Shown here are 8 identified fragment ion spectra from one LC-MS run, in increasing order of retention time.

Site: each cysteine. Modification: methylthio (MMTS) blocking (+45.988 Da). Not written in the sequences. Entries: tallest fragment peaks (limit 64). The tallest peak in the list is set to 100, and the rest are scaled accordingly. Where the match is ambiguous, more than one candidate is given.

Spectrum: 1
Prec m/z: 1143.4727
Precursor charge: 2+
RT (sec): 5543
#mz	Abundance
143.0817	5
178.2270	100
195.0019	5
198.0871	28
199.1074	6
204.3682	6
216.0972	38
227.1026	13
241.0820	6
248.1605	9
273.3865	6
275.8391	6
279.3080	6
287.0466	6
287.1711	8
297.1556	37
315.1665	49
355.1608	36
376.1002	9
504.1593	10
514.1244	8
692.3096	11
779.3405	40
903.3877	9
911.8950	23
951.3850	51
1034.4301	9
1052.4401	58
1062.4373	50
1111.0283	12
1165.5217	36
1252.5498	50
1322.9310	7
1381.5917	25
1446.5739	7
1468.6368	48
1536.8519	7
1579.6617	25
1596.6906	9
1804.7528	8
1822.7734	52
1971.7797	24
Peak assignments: 248.16 is y2 +TK, 692.31 is y6, 779.34 is y7 +S, 951.39 is y9 +GD, 1052.44 is y10 +T, 1165.52 is y11 +L, 1252.55 is y12 +S, 1381.59 is y13 +E, 1468.64 is y14 +S, 1596.69 is y15 +Q, 1822.77 is y17 +PE, 911.90 is y17(2+), 1971.78 is y18 +C, 216.10 is b2 +NT, 315.17 is b3 +V, 1034.43 is y10-H2O, 1579.66 is y15-NH3, 1804.75 is y17-H2O, 903.39 is y17-NH3(2+), 198.09 is b2-H2O, 297.16 is b3-H2O, 287.17 is a3, 199.11 is PE-CO internal, 227.10 is PE internal, 355.16 is PEQ internal, 376.10 is CPE internal, 504.16 is CPEQ internal
Proposed peptides: {"NTVCPEQSESLTGDSGEEETK": 0.99}
Mods: only the fixed ones
Residues whose order the peaks leave open: N1-T2, P5-E6, G13-D14, G16-E19, T20-K21

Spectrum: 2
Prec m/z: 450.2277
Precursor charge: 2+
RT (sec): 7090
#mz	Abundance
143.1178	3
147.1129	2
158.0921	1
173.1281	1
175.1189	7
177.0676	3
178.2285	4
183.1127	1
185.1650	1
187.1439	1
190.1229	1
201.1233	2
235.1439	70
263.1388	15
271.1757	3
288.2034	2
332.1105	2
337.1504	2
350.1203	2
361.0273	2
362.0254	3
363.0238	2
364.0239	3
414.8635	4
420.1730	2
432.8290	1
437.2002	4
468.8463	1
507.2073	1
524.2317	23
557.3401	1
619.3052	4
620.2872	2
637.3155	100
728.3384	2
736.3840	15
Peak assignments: 175.12 is y1 +R, 288.20 is y2 +L, 437.20 is y3 +C, 524.23 is y4 +S, 637.32 is y5 +L, 736.38 is y6 +V, 263.14 is b2 +YV, 158.09 is y1-NH3, 271.18 is y2-NH3, 420.17 is y3-NH3, 507.21 is y4-NH3, 619.31 is y5-H2O, 620.29 is y5-NH3, 235.14 is a2, 173.13 is LS-CO internal, 183.11 is LS-H2O internal, 201.12 is LS internal, 332.11 is LSC-H2O internal, 350.12 is LSC internal
Proposed peptides: {"YVLSCLR": 0.99}
Mods: only the fixed ones
Organism: Mus musculus
Residues whose order the peaks leave open: none

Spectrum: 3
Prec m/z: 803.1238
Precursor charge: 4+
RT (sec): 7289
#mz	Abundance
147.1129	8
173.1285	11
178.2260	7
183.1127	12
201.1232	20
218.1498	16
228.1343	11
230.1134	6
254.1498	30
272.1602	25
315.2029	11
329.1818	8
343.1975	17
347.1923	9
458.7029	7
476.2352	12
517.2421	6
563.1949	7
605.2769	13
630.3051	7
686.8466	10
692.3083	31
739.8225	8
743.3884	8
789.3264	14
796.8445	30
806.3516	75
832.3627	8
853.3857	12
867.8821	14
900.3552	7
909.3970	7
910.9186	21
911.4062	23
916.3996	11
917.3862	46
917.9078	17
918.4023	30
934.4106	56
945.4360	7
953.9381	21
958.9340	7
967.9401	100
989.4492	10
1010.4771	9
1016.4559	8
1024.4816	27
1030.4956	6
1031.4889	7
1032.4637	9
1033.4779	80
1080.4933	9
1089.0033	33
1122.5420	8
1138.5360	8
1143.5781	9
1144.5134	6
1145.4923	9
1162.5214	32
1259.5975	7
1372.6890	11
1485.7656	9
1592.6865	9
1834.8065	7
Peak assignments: 147.11 is y1 +K, 218.15 is y2 +A, 347.19 is y3 +E, 476.24 is y4 +E, 605.28 is y5 +E, 692.31 is y6 +S, 806.35 is y7 +N, 934.41 is y8 +Q, 1033.48 is y9 +V, 517.24 is y9(2+), 1162.52 is y10 +E, 201.12 is b2 +IS, 272.16 is b3 +A, 343.20 is b4 +A, 1122.54 is b11, 1259.60 is b12 +H, 630.31 is b12(2+), 1372.69 is b13 +L, 686.85 is b13(2+), 1485.77 is b14 +I, 743.39 is b14(2+), 910.92 is b17(2+) +GCE, 967.94 is b18(2+) +N, 1024.48 is b19(2+) +L, 1089.00 is b20(2+) +E, 1138.54 is b21(2+) +V, 329.18 is y3-H2O, 789.33 is y7-NH3, 916.40 is y8-H2O, 917.39 is y8-NH3, 458.70 is y8-H2O(2+), 1016.46 is y9-NH3, 1144.51 is y10-H2O, 1145.49 is y10-NH3, 183.11 is b2-H2O, 254.15 is b3-H2O, 958.93 is b18-H2O(2+), 1080.49 is b20-NH3(2+), 173.13 is a2, 315.20 is a4, 228.13 is NL internal, 230.11 is SAA internal
Proposed peptides: {"ISAAPSDTHEIHLIGCENLEVQNSEEEAK": 0.99}
Mods: only the fixed ones
Organism: Mus musculus
Residues whose order the peaks leave open: I1-S2, P5-I11, G15-E17

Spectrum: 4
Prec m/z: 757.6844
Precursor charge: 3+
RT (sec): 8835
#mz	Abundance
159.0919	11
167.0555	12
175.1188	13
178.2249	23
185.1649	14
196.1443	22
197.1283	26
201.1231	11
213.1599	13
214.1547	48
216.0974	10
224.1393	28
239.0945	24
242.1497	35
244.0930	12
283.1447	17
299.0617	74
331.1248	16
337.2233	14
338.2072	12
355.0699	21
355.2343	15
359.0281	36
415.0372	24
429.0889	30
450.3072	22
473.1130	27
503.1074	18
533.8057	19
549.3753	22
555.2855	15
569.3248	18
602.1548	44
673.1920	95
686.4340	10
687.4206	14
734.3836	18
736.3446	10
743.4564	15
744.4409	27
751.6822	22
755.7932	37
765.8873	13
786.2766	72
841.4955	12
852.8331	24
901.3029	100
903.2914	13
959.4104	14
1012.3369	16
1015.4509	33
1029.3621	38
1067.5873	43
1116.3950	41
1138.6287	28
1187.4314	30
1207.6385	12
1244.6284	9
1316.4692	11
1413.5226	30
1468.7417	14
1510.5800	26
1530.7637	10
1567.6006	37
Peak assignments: 175.12 is y1 +R, 473.11 is y3 +CC, 602.15 is y4 +E, 673.19 is y5 +A, 786.28 is y6 +L, 901.30 is y7 +D, 1029.36 is y8 +Q, 1116.40 is y9 +S, 1187.43 is y10 +A, 1316.47 is y11 +E, 1413.52 is y12 +P, 1510.58 is y13 +P, 755.79 is y13(2+), 1567.60 is y14 +G, 852.83 is y15(2+) +H, 1015.45 is y18(2+) +IIV, 242.15 is b2 +QL, 355.23 is b3 +I, 1012.34 is y8-NH3, 224.14 is b2-H2O, 337.22 is b3-H2O, 338.21 is b3-NH3, 450.31 is b4-H2O, 549.38 is b5-H2O, 686.43 is b6-H2O, 687.42 is b6-NH3, 743.46 is b7-H2O, 744.44 is b7-NH3, 841.50 is b8-NH3, 1067.59 is b10-NH3, 533.81 is b10-H2O(2+), 1138.63 is b11-NH3, 569.32 is b11-H2O(2+), 1468.74 is b14-NH3, 734.38 is b14-H2O(2+), 214.15 is a2, 751.68 is parent-H2O(3+), 185.16 is IV-CO internal, 213.16 is IV internal, 216.10 is SQ internal, 244.09 is QD internal, 331.12 is SQD internal
Proposed peptides: {"QLIIVHGPPEASQDLAECCR": 0.99}
Mods: only the fixed ones
Organism: Mus musculus
Residues whose order the peaks leave open: Q1-L2, I4-V5

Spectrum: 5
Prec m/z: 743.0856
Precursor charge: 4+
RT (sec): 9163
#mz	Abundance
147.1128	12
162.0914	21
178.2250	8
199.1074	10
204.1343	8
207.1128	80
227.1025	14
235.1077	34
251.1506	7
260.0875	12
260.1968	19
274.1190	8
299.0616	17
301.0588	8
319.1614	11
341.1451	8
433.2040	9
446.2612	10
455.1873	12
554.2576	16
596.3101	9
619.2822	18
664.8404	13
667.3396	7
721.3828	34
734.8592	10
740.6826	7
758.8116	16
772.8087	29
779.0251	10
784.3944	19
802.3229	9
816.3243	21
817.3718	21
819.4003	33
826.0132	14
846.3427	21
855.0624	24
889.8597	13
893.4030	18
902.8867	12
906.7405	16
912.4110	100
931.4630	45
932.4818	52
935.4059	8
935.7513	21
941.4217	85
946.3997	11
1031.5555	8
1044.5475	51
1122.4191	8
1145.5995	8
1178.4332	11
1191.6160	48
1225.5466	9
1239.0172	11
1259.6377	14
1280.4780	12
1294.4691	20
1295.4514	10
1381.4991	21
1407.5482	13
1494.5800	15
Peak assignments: 147.11 is y1 +K, 260.20 is y2 +I, 446.26 is y4 +GE, 784.39 is y7 +SNH, 931.46 is y8 +F, 1044.55 is y9 +L, 1191.62 is y10 +F, 596.31 is y10(2+), 664.84 is y11(2+) +H, 721.38 is y12(2+) +L, 740.68 is y18(3+), 779.03 is y19(3+) +D, 1225.55 is y20(2+) +D, 817.37 is y20(3+), 855.06 is y21(3+) +L, 893.40 is y22(3+) +D, 912.41 is y23(3+) +G, 941.42 is y24(3+) +S, 235.11 is b2 +FS, 889.86 is b15(2+), 274.12 is b3-H2O, 207.11 is a2, 251.15 is LH internal, 260.09 is SGD internal
Proposed peptides: {"FSGDLDDQTCREDLHFLFSNHGEIK": 0.99}
Mods: only the fixed ones
Organism: Mus musculus
Residues whose order the peaks leave open: Q8-D13, S19-H21, G22-E23

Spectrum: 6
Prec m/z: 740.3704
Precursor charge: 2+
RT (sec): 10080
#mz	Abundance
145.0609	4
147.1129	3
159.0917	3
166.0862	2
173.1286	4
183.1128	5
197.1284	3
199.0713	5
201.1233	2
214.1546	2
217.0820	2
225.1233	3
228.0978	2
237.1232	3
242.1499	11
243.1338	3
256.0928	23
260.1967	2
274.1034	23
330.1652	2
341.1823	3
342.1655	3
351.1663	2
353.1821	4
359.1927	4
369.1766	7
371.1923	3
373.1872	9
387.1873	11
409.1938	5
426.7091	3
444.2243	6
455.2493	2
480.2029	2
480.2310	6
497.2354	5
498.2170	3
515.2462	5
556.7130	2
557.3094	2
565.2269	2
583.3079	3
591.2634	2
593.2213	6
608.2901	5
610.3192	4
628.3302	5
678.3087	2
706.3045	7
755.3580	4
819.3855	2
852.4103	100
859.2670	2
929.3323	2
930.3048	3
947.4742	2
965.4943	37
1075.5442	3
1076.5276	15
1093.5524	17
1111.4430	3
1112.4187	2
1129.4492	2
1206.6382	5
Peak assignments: 147.11 is y1 +K, 260.20 is y2 +L, 409.19 is y3 +C, 480.23 is y4 +A, 608.29 is y5 +Q, 755.36 is y6 +F, 852.41 is y7 +P, 426.71 is y7(2+), 965.49 is y8 +L, 1093.55 is y9 +Q, 1206.64 is y10 +L, 145.06 is b2 +GS, 274.10 is b3 +E, 387.19 is b4 +L, 515.25 is b5 +Q, 628.33 is b6 +L, 591.26 is y5-NH3, 1076.53 is y9-NH3, 256.09 is b3-H2O, 369.18 is b4-H2O, 497.24 is b5-H2O, 498.22 is b5-NH3, 610.32 is b6-H2O, 359.19 is a4, 199.07 is SE-H2O internal, 214.15 is LQ-CO internal, 217.08 is SE internal, 225.12 is EL-H2O internal, 242.15 is LQ internal, 243.13 is EL internal, 330.17 is SEL internal, 353.18 is ELQ-H2O internal, 371.19 is ELQ internal, 373.19 is PFQ internal, 444.22 is PFQA internal, 593.22 is PFQAC internal, 706.30 is PFQACL internal
Proposed peptides: {"GSELQLPFQACLK": 0.99}
Mods: only the fixed ones
Organism: Mus musculus
Residues whose order the peaks leave open: G1-S2

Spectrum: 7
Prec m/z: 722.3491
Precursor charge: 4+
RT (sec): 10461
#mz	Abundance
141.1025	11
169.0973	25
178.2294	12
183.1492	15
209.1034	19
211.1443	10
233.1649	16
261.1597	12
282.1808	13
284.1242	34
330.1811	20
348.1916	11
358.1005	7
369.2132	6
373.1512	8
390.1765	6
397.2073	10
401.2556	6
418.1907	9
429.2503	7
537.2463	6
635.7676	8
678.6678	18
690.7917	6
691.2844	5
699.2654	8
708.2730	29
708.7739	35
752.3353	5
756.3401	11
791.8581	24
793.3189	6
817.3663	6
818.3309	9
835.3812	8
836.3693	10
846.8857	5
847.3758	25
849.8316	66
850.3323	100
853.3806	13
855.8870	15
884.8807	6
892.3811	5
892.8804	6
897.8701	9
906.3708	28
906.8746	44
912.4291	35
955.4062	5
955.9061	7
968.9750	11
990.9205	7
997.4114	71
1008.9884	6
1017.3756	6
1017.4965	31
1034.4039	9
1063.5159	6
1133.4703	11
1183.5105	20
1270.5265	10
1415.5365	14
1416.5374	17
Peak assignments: 1034.40 is y9, 1133.47 is y10 +V, 1270.53 is y11 +H, 635.77 is y11(2+), 756.34 is y13(2+) +LQ, 791.86 is y14(2+) +A, 855.89 is y15(2+) +Q, 912.43 is y16(2+) +L, 968.98 is y17(2+) +I, 1017.50 is y18(2+) +P, 678.67 is y18(3+), 390.18 is b3 +QNF, 537.25 is b4 +F, 752.34 is b6 +SQ, 853.38 is b7 +T, 1063.52 is b9 +PI, 1017.38 is y9-NH3, 690.79 is y12-H2O(2+), 691.28 is y12-NH3(2+), 846.89 is y15-H2O(2+), 847.38 is y15-NH3(2+), 1008.99 is y18-NH3(2+), 373.15 is b3-NH3
Proposed peptides: {"QNFFSQTPILQALQHVQASCDEAHK": 0.99}
Mods: only the fixed ones
Organism: Mus musculus
Residues whose order the peaks leave open: Q1-F3, S5-Q6, L13-Q14, Q17-K25

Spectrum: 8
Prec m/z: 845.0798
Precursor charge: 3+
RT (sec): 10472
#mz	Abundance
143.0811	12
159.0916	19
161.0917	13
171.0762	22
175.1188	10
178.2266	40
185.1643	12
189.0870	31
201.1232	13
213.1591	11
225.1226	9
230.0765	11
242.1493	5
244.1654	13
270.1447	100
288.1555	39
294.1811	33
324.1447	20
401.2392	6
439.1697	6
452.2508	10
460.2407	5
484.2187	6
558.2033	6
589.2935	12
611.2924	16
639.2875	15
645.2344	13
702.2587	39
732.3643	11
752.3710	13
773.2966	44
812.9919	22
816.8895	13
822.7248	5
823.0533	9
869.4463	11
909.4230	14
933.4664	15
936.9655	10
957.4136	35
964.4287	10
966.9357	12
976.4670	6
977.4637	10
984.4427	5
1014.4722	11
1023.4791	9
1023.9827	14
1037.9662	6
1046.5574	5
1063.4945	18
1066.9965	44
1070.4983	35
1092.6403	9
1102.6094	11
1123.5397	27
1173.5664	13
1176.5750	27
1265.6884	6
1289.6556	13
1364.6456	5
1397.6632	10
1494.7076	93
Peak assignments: 294.18 is y2 +FK, 558.20 is y4 +CD, 645.23 is y5 +S, 702.26 is y6 +G, 773.30 is y7 +A, 957.41 is y9 +LA, 1070.50 is y10 +L, 1397.66 is y13 +NNV, 1494.71 is y14 +P, 909.42 is y16(2+) +WH, 966.94 is y17(2+) +D, 1023.48 is y18(2+) +L, 1067.00 is y19(2+) +S, 1123.54 is y20(2+) +L, 189.09 is b2 +ST, 288.16 is b3 +V, 401.24 is b4 +L, 1364.65 is b12, 732.36 is b13(2+) +V, 1014.47 is y18-H2O(2+), 171.08 is b2-H2O, 270.14 is b3-H2O, 161.09 is a2, 143.08 is AA internal, 185.16 is VL-CO internal, 201.12 is TV internal, 213.16 is VL internal, 324.14 is WH internal, 439.17 is DWH internal, 159.09 is imm. W, 1023.98 is y18(2+) 13C
Proposed peptides: {"STVLSLDWHPNNVLLAAGSCDFK": 0.99}
Mods: only the fixed ones
Residues whose order the peaks leave open: S1-T2, W8-H9, L15-A16, C20-D21, F22-K23

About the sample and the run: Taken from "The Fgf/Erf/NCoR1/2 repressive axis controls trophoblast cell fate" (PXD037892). The sample is from Mus musculus. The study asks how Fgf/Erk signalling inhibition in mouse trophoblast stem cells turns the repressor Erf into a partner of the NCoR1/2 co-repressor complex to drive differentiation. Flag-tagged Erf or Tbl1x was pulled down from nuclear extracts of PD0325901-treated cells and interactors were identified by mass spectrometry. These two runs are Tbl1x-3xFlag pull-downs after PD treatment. Conditions of this sample: strain: TSGFP trophoblast stem cell line; material: trophoblast stem cells; genotype: Tbl1x-3xFlag overexpression; treatment: PD0325901; dose: 3 µM; extract: anti-FLAG co-immunoprecipitation of nuclear extract, on-bead digest; method: Orbitrap Fusion Lumos. The protein sample was treated with trypsin for digestion. Fragmentation was done with HCD.